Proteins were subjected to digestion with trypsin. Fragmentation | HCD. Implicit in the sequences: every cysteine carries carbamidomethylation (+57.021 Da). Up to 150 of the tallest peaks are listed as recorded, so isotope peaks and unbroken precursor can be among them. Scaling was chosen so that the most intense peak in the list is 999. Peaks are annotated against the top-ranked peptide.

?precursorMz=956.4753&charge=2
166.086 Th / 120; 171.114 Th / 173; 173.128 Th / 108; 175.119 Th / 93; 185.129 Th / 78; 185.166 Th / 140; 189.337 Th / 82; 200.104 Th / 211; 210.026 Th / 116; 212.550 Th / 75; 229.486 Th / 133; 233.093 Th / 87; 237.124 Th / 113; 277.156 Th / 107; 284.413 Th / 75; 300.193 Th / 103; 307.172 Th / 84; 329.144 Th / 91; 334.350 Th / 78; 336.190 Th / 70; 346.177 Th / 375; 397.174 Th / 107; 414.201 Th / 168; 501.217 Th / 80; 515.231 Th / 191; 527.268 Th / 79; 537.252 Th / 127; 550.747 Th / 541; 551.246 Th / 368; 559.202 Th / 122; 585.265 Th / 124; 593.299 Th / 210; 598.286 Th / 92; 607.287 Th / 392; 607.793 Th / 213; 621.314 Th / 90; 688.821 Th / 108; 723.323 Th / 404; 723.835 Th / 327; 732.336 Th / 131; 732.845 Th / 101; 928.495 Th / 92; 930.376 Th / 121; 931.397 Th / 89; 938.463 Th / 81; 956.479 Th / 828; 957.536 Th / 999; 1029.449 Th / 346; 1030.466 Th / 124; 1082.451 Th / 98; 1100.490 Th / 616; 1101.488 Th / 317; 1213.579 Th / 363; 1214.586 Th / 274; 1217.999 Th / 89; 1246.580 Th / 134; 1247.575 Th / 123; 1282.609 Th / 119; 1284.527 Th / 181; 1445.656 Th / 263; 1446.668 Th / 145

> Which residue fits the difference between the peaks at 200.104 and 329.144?
Observed difference: 129.040. Matching residue: glutamate (E). Residue mass: 129.043.

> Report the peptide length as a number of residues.
Length: 17 residues.

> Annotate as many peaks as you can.
166.086 is y1, 171.114 is VA internal, 185.129 is AL internal, 200.104 is b2, 237.124 is y2, 277.156 is LY internal, 300.193 is SIV internal, 329.144 is b3, 336.190 is y3, 414.201 is QDVA internal, 515.231 is b9++, 550.747 is b10++, 551.246 is b10++ isotope, 559.202 is b5, 598.286 is b11-H2O++, 607.287 is b11++, 607.793 is b11++ isotope, 688.821 is b12++, 723.323 is b13-H2O++, 723.835 is b13-NH3++, 732.336 is b13++, 930.376 is b8, 1029.449 is b9, 1100.490 is b10, 1101.488 is b10 isotope, 1213.579 is b11, 1214.586 is b11 isotope, 1445.656 is b13-H2O, 1446.668 is b13-H2O isotope

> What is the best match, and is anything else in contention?
AQEDDKQDVALYSIVAF, probability 99%

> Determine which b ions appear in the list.
b2, b3, b5, b8, b9, b10, b11, b12 and b13.

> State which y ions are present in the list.
y1, y2 and y3.

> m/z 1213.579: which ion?
At m/z 1213.579 the ion is b11, which denotes the first 11 residues (AQEDDKQDVAL), charge 1+.

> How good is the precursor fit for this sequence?
Calculated m/z: 956.4704; error: +5.2 ppm.